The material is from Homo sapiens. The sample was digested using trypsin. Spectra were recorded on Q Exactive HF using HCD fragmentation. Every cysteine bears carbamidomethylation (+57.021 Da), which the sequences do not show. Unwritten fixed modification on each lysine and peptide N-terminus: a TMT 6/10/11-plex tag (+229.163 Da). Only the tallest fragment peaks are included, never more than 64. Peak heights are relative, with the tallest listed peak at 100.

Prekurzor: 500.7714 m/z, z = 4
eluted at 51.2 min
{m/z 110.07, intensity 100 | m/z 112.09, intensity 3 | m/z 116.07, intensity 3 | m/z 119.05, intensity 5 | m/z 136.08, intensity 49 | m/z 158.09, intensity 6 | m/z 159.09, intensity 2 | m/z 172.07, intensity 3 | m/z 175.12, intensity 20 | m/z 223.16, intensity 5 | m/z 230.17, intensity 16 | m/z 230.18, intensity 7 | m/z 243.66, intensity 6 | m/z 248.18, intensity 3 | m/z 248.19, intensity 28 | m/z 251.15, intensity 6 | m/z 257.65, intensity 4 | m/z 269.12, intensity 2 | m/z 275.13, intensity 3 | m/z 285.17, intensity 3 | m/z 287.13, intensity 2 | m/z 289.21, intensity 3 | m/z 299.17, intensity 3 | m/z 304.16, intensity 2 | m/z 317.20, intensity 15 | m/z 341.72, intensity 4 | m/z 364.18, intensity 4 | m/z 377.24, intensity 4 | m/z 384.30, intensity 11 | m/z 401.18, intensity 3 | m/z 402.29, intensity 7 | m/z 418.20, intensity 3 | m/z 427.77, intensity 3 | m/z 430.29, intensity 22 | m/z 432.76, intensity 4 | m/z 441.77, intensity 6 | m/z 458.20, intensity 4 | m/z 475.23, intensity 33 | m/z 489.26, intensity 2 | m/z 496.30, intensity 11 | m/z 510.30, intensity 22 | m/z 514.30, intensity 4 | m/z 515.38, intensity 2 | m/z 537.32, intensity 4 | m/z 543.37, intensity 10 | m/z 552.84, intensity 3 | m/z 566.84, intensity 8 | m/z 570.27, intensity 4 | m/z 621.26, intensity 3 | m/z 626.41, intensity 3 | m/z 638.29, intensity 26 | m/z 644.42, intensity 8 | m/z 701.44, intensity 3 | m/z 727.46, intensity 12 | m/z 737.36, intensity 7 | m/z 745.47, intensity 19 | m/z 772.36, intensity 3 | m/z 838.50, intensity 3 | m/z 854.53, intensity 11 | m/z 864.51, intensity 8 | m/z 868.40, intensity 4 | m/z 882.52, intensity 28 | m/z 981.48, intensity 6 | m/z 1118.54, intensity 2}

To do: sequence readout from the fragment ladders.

Precursor (4+) at m/z 500.7714: neutral mass 1999.056 Da.

y ladder as read from the C-terminus, with water plus a proton (19.018) as the base:
y1 175.12: +156.10 = R
y2 304.16: +129.04 = E
y3 418.20: +114.04 = N
y4 475.23: +57.03 = G
y5 638.29: +163.06 = Y
y6 737.36: +99.07 = V
y7 868.40: +131.04 = M
y8 981.48: +113.08 = L/I
y9 1118.54: +137.06 = H
From the end of the y ladder to the whole peptide (MH+): 881.52 = a stretch of undetermined residues

From a start of one proton (1.007), the b ions read from the N-terminal end:
b1 317.20: +316.19 = S with the terminal +229.16
b2 430.29: +113.09 = L/I
b3 543.37: +113.08 = L/I
b4 644.42: +101.05 = T
b5 745.47: +101.05 = T
b6 882.52: +137.05 = H

The matching peptide is SLITTHHLMVYGNER; 1999.051 Da is its calculated mass. The masses do not tell L from I, so that choice is not read from the ladders.

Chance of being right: 99%
Explained peaks:
110.07,imm(H)
112.09,imm(R-NH3)
136.08,imm(Y)
158.09,y1-NH3
172.07,int. GN
175.12,y1
223.16,int. HL-CO
230.17,intact tag
251.15,int. HL
275.13,int. HH
287.13,y2-NH3
289.21,a1
304.16,y2
317.20,b1
401.18,y3-NH3
402.29,a2
418.20,y3
430.29,b2
432.76,b6-H2O 2+
441.77,b6 2+
458.20,y4-NH3
475.23,y4
510.30,b7 2+
515.38,a3
543.37,b3
566.84,b8 2+
621.26,y5-NH3
626.41,b4-H2O
638.29,y5
644.42,b4
727.46,b5-H2O
737.36,y6
745.47,b5
854.53,a6
864.51,b6-H2O
868.40,y7
882.52,b6
981.48,y8
1118.54,y9